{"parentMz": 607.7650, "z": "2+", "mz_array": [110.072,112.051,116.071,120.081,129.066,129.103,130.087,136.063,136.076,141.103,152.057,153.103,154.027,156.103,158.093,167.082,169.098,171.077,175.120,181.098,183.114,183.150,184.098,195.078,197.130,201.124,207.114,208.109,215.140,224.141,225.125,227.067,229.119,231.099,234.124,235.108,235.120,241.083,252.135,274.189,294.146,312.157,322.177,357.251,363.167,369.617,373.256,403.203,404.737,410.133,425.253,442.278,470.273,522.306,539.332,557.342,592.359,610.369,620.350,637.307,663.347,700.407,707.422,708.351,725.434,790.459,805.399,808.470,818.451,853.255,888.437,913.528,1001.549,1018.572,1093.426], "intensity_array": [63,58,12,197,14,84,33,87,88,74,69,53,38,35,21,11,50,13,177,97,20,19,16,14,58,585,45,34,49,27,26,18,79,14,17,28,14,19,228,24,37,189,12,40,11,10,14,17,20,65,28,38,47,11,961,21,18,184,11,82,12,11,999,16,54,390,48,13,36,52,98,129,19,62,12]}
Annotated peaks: y_1 +R = 175.120, y_2 +V = 274.189, y_3 +V = 373.256, y_5 +PS[Phospho] = 637.307, y_6 +A = 708.351, y_7 +P = 805.399, y_7^2 = 403.203, b_2 +DI = 229.119, b_3 +T[Phospho] = 410.133, y_1-NH3 = 158.093, y_4-H3PO4 = 442.278, y_5-H3PO4 = 539.332, y_6-H3PO4 = 610.369, y_7-H3PO4 = 707.422, y_8-H3PO4 = 888.437, b_3-H3PO4 = 312.157, a_2 = 201.124, internal PA-CO = 141.103, internal PA = 169.098
Candidate peptides: {"DIT[Phospho]PAPS[Phospho]VVR": "99%"}
Mods: phosphorylation on T3 and phosphorylation on S7
Molecular formula: C46H81N13O21P2
Mass error: +0.8 ppm
Backbone bonds with an ion: 7 of 9
Protein's organism: Exaiptasia diaphana
Observed mass: 1213.515 Da
Order taken from the database: D1-I2, P6-S7

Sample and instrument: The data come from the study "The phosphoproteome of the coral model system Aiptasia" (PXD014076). Species of origin: Exaiptasia diaphana. Conditions of this sample: material: whole anemones; extract: TiO2 phosphopeptide enrichment after high pH fractionation. Proteins were digested with trypsin. Where isotope peaks gave a fragment's charge, it was converted to its singly charged m/z.